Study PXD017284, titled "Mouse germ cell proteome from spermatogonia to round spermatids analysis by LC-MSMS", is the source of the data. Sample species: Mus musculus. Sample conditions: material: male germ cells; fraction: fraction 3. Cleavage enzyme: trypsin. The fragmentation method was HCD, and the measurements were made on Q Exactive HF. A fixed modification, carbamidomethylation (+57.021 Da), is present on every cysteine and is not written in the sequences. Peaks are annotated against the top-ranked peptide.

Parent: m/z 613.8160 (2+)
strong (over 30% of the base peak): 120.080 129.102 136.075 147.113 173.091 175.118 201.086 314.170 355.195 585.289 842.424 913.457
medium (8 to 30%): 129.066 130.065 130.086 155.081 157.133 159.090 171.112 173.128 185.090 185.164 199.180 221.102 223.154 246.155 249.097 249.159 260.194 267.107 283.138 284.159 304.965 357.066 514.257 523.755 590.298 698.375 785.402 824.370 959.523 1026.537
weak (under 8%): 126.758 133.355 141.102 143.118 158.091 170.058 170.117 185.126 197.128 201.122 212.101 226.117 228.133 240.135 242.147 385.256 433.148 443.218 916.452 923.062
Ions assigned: 201.086 is b2 | 913.457 is y9 | 842.424 is y8 | 175.118 is y1 | 173.091 is a2 | 585.289 is y5 | 314.170 is b3 | 785.402 is y7 | 698.375 is y6 | 157.133 is int IA-28 | 514.257 is y4 | 129.066 is int AG | 1026.537 is y10 | 173.128 is int SI-28 | 185.126 is int IA | 443.218 is y3 | 201.122 is int SI | 242.147 is int IAG | 158.091 is y1-17
Top hit: AEIAGSIAAHMR, 0.99
Molecular formula: C51H87N17O16S
Monoisotopic mass: 1225.6237 Da
Mass error: -5.1 ppm
Species: Mus musculus
Observed mass: 1225.617 Da